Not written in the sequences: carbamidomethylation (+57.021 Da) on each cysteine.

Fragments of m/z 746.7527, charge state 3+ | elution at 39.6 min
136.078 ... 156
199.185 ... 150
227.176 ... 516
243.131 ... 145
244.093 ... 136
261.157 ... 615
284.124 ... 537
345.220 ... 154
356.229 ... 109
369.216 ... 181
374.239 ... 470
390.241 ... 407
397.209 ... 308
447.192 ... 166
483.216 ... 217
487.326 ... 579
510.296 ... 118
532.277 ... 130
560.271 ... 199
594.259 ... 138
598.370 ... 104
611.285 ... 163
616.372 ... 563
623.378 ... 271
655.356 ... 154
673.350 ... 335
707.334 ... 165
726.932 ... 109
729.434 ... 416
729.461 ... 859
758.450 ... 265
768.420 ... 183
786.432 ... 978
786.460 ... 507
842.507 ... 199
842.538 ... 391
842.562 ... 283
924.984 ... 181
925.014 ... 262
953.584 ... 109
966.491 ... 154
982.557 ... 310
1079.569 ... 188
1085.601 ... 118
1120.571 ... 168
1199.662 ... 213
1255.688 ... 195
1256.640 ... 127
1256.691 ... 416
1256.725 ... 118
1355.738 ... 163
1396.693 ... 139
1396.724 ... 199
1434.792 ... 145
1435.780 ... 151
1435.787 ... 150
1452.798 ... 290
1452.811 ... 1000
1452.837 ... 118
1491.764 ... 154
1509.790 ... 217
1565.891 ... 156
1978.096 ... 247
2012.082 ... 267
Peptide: LLYPADIPVGNDQLLELLNK, probability 99%
Molecular formula: C103H168N24O31
Mass error: +2.5 ppm
Bond coverage: 14 of 19
Protein: Periostin (Postn, Q62009)
Residues whose order the peaks leave open: P4-D6, D12-Q13, N19-K20
Identified fragments:
mz,ion
261.157,y2+
374.239,y3+
487.326,y4+
616.372,y5+
729.461,y6+
842.538,y7+
1085.601,y9+
1199.662,y10+
1256.691,y11+
1355.738,y12+
1452.811,y13+
1565.891,y14+
925.014,y17++
2012.082,y18+
227.176,b2+
390.241,b3+
673.350,b6+
786.432,b7+
982.557,b9+
1396.724,b13+
1509.790,b14+
1978.096,b18+
356.229,y6-H2O++
953.584,y8-NH3+
1434.792,y13-H2O+
1435.780,y13-NH3+
655.356,b6-H2O+
768.420,b7-H2O+
1491.764,b14-H2O+
758.450,a7+
244.093,int. DQ
284.124,int. PAD
397.209,int. PADI
447.192,int. YPAD
136.078,immonium Y
1435.787,y13-H2O+ M+1

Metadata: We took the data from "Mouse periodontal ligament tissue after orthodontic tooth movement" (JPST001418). The sample was obtained from Mus musculus. The sample: strain: C57BL/6J; material: periodontal ligament, distal side (tension); treatment: none (contralateral control molar); time: 14 days. Enzyme used for proteolysis: trypsin. Instrument = TripleTOF 5600.